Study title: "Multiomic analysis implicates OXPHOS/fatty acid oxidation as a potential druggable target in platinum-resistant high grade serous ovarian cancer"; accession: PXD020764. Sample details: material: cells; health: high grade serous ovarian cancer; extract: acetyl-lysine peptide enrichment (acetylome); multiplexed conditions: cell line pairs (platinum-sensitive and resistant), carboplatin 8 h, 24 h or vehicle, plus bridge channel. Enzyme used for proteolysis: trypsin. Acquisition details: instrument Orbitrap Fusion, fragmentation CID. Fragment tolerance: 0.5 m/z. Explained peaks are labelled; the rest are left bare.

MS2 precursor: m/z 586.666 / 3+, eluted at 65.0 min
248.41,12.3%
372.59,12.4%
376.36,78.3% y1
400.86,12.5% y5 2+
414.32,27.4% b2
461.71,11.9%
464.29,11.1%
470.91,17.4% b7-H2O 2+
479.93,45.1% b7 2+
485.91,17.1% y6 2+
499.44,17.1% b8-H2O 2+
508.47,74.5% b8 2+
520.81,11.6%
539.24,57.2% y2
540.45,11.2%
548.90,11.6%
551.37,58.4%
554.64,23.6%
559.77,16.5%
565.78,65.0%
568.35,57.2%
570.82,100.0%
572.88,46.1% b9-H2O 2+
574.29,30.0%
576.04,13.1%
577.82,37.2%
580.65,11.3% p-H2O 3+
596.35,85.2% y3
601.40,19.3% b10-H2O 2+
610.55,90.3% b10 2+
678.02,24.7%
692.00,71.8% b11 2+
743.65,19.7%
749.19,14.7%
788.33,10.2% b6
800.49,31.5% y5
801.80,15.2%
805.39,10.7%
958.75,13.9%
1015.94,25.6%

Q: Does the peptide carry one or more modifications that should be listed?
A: Yes, this peptide has a TMT 6/10/11-plex tag on the N-terminus, acetylation on K7 and a TMT 6/10/11-plex tag on K12.

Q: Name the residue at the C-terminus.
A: K, that is, lysine.

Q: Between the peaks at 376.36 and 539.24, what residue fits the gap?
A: The match is tyrosine (Y): gap 162.88, residue mass 163.06.

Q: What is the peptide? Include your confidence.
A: {"(+229.16)-ALSTGEK(+42.01)GFGYK(+229.16)": 0.99}

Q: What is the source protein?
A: Peptidyl-prolyl cis-trans isomerase A (PPIA, P62937), residues 38 to 49.

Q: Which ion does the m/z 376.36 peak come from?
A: That peak, m/z 376.36, is y1: the last residue (K), charge 1+.

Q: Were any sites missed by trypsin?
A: No.

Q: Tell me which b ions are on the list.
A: b2, b6, b7, b8, b10 and b11.